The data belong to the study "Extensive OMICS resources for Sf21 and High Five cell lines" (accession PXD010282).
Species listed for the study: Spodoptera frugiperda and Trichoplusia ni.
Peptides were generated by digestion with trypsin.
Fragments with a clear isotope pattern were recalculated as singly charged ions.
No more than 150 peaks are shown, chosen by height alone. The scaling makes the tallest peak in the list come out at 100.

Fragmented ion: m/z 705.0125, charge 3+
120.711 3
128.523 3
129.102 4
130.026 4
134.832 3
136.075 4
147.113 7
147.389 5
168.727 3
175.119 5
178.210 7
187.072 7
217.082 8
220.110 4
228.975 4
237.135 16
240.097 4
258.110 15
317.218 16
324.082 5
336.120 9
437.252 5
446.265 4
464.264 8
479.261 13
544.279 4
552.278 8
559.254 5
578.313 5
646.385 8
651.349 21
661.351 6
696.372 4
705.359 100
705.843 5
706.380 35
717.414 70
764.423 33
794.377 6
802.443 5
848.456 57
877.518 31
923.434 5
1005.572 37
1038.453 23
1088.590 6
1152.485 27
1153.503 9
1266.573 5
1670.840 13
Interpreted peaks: y1 +K = 147.11 | y3 +GL = 317.22 | y4 +E = 446.27 | y6 +TV = 646.39 | y7 +A = 717.41 | y8 +M = 848.46 | b2 +VH = 237.14 | b4 +NI = 464.26 | b5 +N = 578.31 | b7 +TD = 794.38 | b8 +E = 923.43 | b9 +D = 1038.45 | b10 +N = 1152.49 | y1-H2O = 129.10 | b6-H2O = 661.35 | internal-EG = 187.07 | internal-TD = 217.08
Top candidate: VHNINTDEDNLMATVEGLK
ID confidence: 99%
Chemical formula: C88H145N25O33S; Precursor mass error: -0.0 ppm; Explained intensity: 40%; Backbone bonds with an ion: 13 of 18; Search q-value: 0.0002; Observed mass: 2112.016 Da